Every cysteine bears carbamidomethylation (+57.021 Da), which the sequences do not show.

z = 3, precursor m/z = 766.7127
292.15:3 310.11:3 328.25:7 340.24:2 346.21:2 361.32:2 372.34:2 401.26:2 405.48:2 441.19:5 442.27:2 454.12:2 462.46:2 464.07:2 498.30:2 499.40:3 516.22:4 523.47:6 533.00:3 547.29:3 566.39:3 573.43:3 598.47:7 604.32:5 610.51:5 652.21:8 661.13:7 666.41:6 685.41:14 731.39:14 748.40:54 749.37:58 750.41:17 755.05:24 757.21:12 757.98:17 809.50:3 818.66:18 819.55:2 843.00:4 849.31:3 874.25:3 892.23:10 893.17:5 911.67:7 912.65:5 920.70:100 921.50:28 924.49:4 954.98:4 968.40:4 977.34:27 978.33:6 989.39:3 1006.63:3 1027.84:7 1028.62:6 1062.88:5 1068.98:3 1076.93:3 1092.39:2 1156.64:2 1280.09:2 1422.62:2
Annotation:
- y15++, 920.70
- y16++, 977.34
- y13++, 818.66
- y17+++, 685.41
- y14++, 892.23
- b3-H2O+, 328.25
- y17++, 1027.84
- y9++, 598.47
- b4-H2O+, 441.19
- b5+, 516.22
- y7+, 924.49
- y4+, 547.29
- b5-H2O+, 498.30
- b3+, 346.21
- b4-H2O+ M+1, 442.27
Proposed peptide: (+27.99)-ESTLGFVDLLRDDYVEKDR - possible; ES(+27.99)TLGFVDLLRDDYVEKDR - possible; EST(+27.99)LGFVDLLRDDYVEKDR - unlikely
Protein match: Ribulose bisphosphate carboxylase large chain (rbcL, O03042)
Location: 340-358
Protein's organism: Arabidopsis thaliana

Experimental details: Material from Arabidopsis thaliana was analysed. For digestion, trypsin was used. Source instrument: LTQ Orbitrap Velos. Low-resolution MS/MS; allow 0.5 m/z on fragment masses.